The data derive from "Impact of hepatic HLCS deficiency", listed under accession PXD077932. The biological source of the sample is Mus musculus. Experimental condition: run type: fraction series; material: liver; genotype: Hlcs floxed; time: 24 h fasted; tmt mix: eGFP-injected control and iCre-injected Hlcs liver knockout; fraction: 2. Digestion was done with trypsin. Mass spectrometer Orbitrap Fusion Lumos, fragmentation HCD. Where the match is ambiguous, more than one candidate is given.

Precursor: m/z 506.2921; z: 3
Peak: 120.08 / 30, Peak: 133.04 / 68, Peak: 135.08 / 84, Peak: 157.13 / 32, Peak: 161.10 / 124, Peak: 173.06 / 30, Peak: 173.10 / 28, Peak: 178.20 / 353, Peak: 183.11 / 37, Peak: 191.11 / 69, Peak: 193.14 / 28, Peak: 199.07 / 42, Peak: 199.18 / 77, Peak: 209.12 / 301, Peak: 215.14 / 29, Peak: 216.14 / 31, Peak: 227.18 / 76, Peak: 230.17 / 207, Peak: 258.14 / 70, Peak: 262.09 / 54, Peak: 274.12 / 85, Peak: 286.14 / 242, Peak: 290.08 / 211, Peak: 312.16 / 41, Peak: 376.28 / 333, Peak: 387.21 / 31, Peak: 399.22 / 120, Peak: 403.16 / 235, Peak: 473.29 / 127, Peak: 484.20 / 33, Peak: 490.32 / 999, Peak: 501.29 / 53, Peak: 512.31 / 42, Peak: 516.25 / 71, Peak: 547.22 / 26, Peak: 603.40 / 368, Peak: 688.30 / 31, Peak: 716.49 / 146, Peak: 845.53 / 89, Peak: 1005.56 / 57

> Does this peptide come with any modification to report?
Yes. To be listed: carbamidomethylation on C6 and a TMT 6/10/11-plex tag on K11.

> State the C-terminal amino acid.
Lysine (K)

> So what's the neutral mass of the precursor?
Computed: 1515.854 Da. Method: (m/z − 1.00728) × 3.

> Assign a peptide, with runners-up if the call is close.
DGIILC(cam)ELINK(tmt) (99%)

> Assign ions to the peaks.
* 376.28 = y1
* 490.32 = y2
* 603.40 = y3
* 716.49 = y4
* 845.53 = y5
* 1005.56 = y6
* 173.06 = b2
* 286.14 = b3
* 399.22 = b4
* 512.31 = b5
* 473.29 = y2-NH3
* 258.14 = a3
* 199.18 = int. II-CO
* 227.18 = int. II
* 262.09 = int. C(cam)E-CO
* 274.12 = int. LC(cam)
* 290.08 = int. C(cam)E
* 387.21 = int. ILC(cam)
* 403.16 = int. LC(cam)E
* 516.25 = int. ILC(cam)E
* 133.04 = imm. C(cam)
* 230.17 = intact tag

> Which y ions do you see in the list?
y1, y2, y3, y4, y5 and y6.

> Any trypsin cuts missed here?
No missed sites.

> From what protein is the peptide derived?
Calponin-3 (Cnn3, Q9DAW9), residues 54 to 64.